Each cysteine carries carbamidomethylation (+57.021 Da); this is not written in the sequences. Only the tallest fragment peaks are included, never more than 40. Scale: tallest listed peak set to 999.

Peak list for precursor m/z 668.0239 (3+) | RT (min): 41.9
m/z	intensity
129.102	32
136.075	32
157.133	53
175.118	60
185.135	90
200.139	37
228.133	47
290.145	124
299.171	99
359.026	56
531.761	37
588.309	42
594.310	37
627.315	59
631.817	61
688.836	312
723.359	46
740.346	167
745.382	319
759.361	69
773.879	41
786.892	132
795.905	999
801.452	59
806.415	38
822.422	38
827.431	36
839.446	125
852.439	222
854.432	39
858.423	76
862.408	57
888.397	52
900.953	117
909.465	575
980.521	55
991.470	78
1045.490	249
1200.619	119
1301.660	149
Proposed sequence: ALNITLNSIGTELTRDDR (0.99)
Monoisotopic mass: 2001.0491 Da
Error: +0.4 ppm
Intensity explained: 68%
Bonds covered: 9 of 17
From protein: V-type proton ATPase subunit (PPAR00522_LOCUS22465, A0A7S0VQI3)
Location: 227-244
Measured neutral mass: 2001.050 Da
Order not fixed by the main ion series: A1-L2, S8-I9, G10-D16
Matched peaks: a2 157.133 | y1 175.118 | int(LN-CO) 200.139 | int(LN) 228.133 | y2 290.145 | b3 299.171 | y9^2 531.761 | y11^2 631.817 | y12^2 688.836 | y13^2 745.382 | y14-H2O^2 786.892 | y14^2 795.905 | y15^2 852.439 | y16-NH3^2 900.953 | y16^2 909.465 | y9-NH3 1045.490

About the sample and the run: This sample is of Polytomella sp. SAG 198.80 origin. Recorded for this sample: strain: SAG 198.80; material: cells; medium: HBP medium with butyrate (1 gC/L); time: exponential growth phase. Proteolysis: trypsin. Instrument = Q Exactive HF.